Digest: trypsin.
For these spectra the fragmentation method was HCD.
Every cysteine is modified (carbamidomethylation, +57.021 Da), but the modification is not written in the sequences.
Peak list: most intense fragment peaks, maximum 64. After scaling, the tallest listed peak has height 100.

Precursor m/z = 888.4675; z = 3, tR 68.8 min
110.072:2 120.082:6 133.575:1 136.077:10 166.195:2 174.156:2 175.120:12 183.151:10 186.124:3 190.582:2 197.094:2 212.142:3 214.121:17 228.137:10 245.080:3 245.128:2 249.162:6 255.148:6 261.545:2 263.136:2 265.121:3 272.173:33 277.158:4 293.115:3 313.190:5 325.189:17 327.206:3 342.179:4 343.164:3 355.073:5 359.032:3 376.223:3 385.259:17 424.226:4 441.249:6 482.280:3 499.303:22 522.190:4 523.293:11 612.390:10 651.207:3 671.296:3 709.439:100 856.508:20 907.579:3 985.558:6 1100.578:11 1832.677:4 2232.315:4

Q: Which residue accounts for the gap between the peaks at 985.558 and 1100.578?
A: The interval measures 115.020 and matches aspartate (D), residue mass 115.027.

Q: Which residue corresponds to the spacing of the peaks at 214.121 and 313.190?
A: They sit 99.069 apart, and that matches valine (V) (residue mass 99.068).

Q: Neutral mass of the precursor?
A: Evaluating 3 × (m/z − 1.00728) gives 2662.381 Da.

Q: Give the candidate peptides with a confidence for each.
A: VNVQVIYLYENDLDEFPINLPR (prob. 99%)

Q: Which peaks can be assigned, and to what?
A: 175.12 y1; 272.17 y2; 385.26 y3; 499.30 y4; 612.39 y5; 709.44 y6; 856.51 y7; 985.56 y8; 1100.58 y9; 214.12 b2; 313.19 b3; 441.25 b4; 255.15 y2-NH3; 482.28 y4-NH3; 197.09 b2-NH3; 424.23 b4-NH3; 523.29 b5-NH3; 186.12 a2; 228.14 int(VQ); 245.08 int(DE); 249.16 int(IY-CO); 265.12 int(YE-CO); 277.16 int(IY); 293.12 int(YE); 325.19 int(PIN); 327.21 int(VQV); 342.18 int(NVQ); 343.16 int(NDL); 376.22 int(VIY); 522.19 int(YEND); 120.08 F immonium; 136.08 Y immonium

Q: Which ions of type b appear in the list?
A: b2, b3 and b4.

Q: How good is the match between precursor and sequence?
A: Error in ppm: +6.2 (calculated m/z 888.4620).